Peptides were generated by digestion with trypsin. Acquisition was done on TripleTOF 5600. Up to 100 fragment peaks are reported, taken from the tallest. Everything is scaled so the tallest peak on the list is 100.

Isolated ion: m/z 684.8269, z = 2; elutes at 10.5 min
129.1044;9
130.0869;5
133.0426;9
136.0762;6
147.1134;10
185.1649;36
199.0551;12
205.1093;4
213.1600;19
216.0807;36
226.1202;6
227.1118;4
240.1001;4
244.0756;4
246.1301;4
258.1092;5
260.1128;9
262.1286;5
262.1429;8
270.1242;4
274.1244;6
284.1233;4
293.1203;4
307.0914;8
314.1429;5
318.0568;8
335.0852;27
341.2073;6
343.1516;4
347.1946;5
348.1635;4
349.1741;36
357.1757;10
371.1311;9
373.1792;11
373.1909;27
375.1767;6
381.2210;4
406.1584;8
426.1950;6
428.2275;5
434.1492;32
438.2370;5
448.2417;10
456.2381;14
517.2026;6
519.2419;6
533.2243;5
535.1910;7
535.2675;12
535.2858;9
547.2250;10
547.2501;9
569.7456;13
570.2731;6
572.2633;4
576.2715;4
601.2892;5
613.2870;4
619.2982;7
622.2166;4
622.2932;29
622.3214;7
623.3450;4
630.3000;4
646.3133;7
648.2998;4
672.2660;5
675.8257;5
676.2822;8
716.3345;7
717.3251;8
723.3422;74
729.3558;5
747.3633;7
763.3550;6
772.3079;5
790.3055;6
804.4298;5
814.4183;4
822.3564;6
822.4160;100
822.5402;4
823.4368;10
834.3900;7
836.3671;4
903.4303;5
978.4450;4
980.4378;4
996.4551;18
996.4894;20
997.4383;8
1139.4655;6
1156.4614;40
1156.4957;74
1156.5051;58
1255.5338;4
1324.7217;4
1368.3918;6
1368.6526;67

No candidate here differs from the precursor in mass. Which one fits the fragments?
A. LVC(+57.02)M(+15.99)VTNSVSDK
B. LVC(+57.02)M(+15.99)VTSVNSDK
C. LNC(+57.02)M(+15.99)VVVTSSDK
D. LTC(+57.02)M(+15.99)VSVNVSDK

A (LVC(+57.02)M(+15.99)VTNSVSDK). Count of matched b and y ions: 11 for A, 8 for B, 4 for C and 5 for D.

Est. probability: 99%
Fragment assignments:
y1-18 129.10
y1-17 130.09
Imm-C(cam) 133.04
y1 147.11
a2 185.16
b2 213.16
y2 262.14
y3 349.17
b3 373.19
y4 448.24
y5 535.27
y10-18^2 569.75
b5-18 601.29
b5 619.30
prec-18^2 675.83
b7 834.39
y9-18 978.45
y9 996.46
y10-17 1139.47
y10 1156.50
prec 1368.65